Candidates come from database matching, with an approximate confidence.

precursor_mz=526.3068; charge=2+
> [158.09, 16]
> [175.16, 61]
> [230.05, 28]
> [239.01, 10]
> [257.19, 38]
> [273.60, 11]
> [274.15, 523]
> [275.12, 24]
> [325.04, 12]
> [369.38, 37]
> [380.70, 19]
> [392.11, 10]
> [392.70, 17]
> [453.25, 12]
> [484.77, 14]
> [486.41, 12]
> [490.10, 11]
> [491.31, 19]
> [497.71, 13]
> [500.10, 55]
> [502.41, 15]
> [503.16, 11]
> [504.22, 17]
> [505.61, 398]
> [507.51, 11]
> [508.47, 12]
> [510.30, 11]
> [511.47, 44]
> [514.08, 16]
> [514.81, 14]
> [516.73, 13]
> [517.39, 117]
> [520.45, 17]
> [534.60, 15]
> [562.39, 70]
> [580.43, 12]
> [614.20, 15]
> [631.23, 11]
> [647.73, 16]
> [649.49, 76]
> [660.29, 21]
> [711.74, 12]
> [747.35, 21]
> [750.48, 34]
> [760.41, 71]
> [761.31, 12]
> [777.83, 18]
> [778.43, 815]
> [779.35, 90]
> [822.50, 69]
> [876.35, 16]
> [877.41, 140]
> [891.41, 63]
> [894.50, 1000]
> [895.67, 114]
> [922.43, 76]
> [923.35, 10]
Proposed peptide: (+304.21)-SGISEVR - 95%
Mods: a TMTpro tag on the N-terminus; Elemental formula: C38[13C]7H79N11[15N]2O15; Calculated monoisotopic mass: 1050.5994 Da; Precursor error: -0.3 ppm; Share of listed intensity explained: 47%; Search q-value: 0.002; Protein's organism: Mus musculus; Precursor neutral mass: 1050.599 Da; Peptide ends: one end was not made by the enzyme
Annotated peaks: 778.43 b5 | 274.15 y2 | 877.41 b6 | 517.39 prec-H2O^2 | 779.35 b5 iso1 | 649.49 b4 | 760.41 b5-H2O | 562.39 b3 | 175.16 y1 | 257.19 y2-NH3 | 750.48 a5 | 660.29 y6 | 761.31 b5-H2O iso1

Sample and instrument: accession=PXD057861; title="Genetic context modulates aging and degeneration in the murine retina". Derived from Mus musculus. Half retinas extracted in methanol:acetonitrile:water, protein pellets resolubilized, reduced, alkylated, trypsin digested, C18 cleaned, TMTpro 16-plex labelled with pooled carrier; nanoLC 180 min on Orbitrap Eclipse with FAIMS, SPS MS3 real-time search, positive mode. Digest: trypsin. Setup: Orbitrap Eclipse, CID. The fragment scans are low resolution (about ±0.5 m/z).